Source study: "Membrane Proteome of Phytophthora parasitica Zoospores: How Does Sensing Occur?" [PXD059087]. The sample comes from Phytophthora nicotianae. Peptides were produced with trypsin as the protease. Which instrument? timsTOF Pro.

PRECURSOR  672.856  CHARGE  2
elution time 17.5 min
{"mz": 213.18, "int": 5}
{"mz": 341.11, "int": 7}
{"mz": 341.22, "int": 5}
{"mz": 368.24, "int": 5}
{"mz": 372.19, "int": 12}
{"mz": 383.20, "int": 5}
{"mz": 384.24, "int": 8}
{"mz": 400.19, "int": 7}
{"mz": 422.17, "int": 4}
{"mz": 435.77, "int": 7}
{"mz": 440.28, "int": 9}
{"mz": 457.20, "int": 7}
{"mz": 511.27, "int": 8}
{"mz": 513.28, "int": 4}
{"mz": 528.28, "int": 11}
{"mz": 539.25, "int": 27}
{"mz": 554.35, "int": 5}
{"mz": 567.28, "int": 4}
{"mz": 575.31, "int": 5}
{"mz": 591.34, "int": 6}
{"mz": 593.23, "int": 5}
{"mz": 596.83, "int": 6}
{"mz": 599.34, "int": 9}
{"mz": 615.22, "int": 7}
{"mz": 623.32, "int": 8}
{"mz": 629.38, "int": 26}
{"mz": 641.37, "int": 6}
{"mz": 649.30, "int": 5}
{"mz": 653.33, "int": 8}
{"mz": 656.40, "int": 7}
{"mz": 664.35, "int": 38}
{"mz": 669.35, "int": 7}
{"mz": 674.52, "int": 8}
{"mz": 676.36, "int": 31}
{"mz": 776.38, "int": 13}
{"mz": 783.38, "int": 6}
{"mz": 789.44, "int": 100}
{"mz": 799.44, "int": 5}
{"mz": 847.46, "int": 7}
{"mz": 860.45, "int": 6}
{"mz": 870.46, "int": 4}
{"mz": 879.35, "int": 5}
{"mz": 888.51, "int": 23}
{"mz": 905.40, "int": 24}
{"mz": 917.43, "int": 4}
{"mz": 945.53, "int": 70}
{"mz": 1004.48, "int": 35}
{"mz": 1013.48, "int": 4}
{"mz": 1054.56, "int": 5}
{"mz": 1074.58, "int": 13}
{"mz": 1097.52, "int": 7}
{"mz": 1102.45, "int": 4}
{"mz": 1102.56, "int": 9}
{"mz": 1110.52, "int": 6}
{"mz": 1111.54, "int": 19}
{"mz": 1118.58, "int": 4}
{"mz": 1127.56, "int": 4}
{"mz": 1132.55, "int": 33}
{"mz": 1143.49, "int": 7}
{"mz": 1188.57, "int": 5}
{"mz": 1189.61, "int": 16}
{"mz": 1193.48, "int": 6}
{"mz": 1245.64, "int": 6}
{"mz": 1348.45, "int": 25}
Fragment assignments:
776.38 → y7+
1004.48 → y9+ +VE
1132.55 → y10+ +Q
1245.64 → y11+ +L
623.32 → y11++
341.22 → b3+ +VLQ
440.28 → b4+ +V
1054.56 → b9+
1111.54 → b10+ +G
664.35 → prec-NH3++
Leading candidate: VLQVEENEIGSK - high, 99%
Mods: none | Formula: C57H97N15O22 | Theoretical neutral mass: 1343.6933 Da | Intensity explained: 21%